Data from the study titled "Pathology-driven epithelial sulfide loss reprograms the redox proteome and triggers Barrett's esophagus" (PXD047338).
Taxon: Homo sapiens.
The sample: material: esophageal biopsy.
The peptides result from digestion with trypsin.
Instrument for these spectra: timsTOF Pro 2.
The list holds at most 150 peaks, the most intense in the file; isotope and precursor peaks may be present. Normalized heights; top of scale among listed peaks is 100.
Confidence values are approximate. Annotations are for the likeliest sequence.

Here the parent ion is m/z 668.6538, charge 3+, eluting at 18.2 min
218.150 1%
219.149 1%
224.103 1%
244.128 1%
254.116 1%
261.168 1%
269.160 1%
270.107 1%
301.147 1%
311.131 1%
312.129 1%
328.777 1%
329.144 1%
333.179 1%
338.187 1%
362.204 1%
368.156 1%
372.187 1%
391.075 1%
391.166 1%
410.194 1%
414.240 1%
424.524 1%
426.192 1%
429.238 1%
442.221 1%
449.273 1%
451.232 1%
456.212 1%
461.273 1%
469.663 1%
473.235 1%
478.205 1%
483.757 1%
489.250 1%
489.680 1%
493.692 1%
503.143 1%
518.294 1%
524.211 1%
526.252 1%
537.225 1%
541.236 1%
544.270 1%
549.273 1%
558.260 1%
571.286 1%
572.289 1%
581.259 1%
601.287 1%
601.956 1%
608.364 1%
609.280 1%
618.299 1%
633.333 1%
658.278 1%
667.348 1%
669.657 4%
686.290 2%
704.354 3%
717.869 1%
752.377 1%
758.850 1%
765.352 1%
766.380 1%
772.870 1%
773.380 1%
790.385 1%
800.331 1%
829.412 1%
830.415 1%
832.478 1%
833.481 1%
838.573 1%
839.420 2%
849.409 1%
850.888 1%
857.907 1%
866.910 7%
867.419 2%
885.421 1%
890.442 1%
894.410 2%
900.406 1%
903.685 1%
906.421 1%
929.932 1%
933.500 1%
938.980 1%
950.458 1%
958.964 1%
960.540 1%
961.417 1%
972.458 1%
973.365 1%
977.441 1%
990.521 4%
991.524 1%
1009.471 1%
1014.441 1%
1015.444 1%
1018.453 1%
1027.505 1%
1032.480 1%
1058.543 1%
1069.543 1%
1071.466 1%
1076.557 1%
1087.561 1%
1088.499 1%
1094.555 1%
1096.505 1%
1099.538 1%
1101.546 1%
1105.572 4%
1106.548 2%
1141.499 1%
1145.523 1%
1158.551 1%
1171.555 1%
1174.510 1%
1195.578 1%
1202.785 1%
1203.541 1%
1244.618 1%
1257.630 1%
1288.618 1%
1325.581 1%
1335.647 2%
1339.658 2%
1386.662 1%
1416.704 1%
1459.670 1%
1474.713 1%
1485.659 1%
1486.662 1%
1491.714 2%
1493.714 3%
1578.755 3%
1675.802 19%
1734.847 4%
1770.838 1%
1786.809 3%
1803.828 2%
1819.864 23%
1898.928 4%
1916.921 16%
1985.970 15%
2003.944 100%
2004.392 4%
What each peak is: 218.15 [y2 +AK] | 333.18 [y3 +D] | 461.27 [y4 +K] | 518.29 [y5 +G] | 704.35 [y7 +AD] | 933.50 [y9 +TK] | 990.52 [y10 +G] | 1491.71 [y15] | 1578.76 [y16 +S] | 1675.80 [y17 +P] | 866.91 [y18++ +G] | 1819.86 [y19 +S] | 1916.92 [y20 +P] | 958.96 [y20++] | 329.14 [b4] | 426.19 [b5 +P] | 1014.44 [b11] | 1071.47 [b12 +G] | 1486.66 [b16] | 1786.81 [b19 +GKD] | 544.27 [y11-H2O++] | 609.28 [y12-NH3++] | 1416.70 [y14-H2O] | 1474.71 [y15-NH3] | 829.41 [y17-H2O++] | 857.91 [y18-H2O++] | 1898.93 [y20-H2O] | 950.46 [y20-NH3++] | 254.12 [b3-H2O] | 311.13 [b4-H2O] | 244.13 [a3] | 2003.94 [prec] | 372.19 [internal KADG] | 867.42 [y18++ M+1] | 991.52 [y10 M+1] | 1015.44 [b11 M+1]
Possible sequences:
1) SPSGPSGSLEN(+0.98)GTKADGKDAK [0.80]
Precursor neutral mass: 2002.940 Da